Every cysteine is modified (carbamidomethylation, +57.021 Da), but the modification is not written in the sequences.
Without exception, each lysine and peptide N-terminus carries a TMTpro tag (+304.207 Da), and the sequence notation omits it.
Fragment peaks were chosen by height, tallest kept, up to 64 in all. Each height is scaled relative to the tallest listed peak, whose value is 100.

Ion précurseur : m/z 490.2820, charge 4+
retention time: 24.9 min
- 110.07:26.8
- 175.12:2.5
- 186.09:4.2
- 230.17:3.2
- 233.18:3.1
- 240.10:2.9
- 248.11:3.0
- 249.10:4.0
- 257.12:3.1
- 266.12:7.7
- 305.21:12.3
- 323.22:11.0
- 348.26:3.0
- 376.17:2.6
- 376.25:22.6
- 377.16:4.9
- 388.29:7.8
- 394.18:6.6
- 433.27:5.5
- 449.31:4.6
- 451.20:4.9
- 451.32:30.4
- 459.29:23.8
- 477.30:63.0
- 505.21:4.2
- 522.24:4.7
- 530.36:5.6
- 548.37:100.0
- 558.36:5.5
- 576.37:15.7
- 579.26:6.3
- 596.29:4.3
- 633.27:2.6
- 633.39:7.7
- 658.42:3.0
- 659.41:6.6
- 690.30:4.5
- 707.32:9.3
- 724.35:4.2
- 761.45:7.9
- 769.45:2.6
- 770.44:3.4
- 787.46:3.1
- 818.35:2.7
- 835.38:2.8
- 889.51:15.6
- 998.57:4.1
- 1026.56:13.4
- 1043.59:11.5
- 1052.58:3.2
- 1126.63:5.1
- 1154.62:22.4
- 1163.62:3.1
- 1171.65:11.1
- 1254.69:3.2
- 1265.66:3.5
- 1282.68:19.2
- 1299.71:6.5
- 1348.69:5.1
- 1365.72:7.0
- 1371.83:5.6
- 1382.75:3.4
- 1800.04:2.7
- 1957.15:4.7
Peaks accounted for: {"y1": 451.32, "y2": 548.37, "y9": 1382.75, "b1": 376.25, "b2": 477.30, "b3": 576.37, "b4": 633.39, "b5": 761.45, "b6": 889.51, "b7": 1026.56, "b8": 1154.62, "b9": 1282.68, "y2-H2O": 530.36, "y3-H2O": 658.42, "y3-NH3": 659.41, "y4-NH3": 787.46, "y6-NH3": 1052.58, "y9-NH3": 1365.72, "b2-H2O": 459.29, "b3-H2O": 558.36, "b9-NH3": 1265.66, "a1": 348.26, "a2": 449.31, "a7": 998.57, "a8": 1126.63, "a9": 1254.69, "internal GQ": 186.09, "internal QQ": 257.12, "internal QH": 266.12, "internal QQH": 394.18, "internal GQQH": 451.20, "internal QQHQ": 522.24, "imm. H": 110.07, "whole tag": 305.21}
Candidate sequences:
* ATVGQQHQQQPK (high, 99%)
Elemental formula: C72[13C]14H142N22[15N]4O25 | Theoretical neutral mass: 1957.0991 Da | Error: -0.1 ppm | Explained intensity: 76% | Bonds covered: 11 of 11 | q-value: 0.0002 | Residues whose order the peaks leave open: none

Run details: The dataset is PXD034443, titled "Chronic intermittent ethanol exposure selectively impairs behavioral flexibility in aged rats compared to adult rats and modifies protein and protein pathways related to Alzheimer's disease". Organism(s): Rattus norvegicus. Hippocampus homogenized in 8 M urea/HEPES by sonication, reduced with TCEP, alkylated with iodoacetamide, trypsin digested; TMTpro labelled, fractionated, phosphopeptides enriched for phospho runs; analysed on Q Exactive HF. The digesting enzyme was trypsin. Run on Q Exactive HF.